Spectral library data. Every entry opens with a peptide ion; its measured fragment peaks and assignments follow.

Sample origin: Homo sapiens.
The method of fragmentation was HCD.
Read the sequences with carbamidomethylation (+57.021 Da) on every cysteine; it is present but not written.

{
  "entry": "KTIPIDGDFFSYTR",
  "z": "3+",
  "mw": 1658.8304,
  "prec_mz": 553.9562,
  "ms2": {"120.082": [100.0, "Imm-F"], "129.104": 5.9, "136.077": [18.9, "Imm-Y"], "137.356": 1.9, "143.317": 1.9, "147.115": 2.4, "155.545": 2.1, "175.073": 3.2, "175.120": [14.8, "y1"], "183.150": [18.8, "internal IP-CO"], "197.166": 3.8, "211.145": [6.7, "internal IP"], "221.130": 2.4, "223.110": 5.8, "231.781": 2.3, "235.109": [4.5, "internal FS"], "259.142": [6.7, "y2-NH3"], "276.168": [5.1, "y2"], "281.199": 4.4, "288.084": [10.5, "internal DGD"], "299.210": 3.7, "308.217": 2.6, "325.225": [5.0, "b3-H2O"], "326.173": [4.6, "internal PID"], "328.167": [2.9, "y5-H2O^2"], "343.237": [20.8, "b3"], "439.234": [19.4, "y3"], "440.292": [3.8, "b4"], "498.225": [20.9, "internal PIDGD"], "526.267": [88.5, "y4"], "648.883": 3.2, "649.389": 4.6, "673.337": [51.8, "y5"], "820.405": [14.2, "y6"], "840.456": [26.1, "b8"], "987.524": [10.2, "b9"], "993.455": 5.0, "1005.019": 3.5, "1090.465": [4.7, "y9-NH3"], "1107.474": [11.1, "y9"], "1397.622": 3.5}
}
ID confidence: very high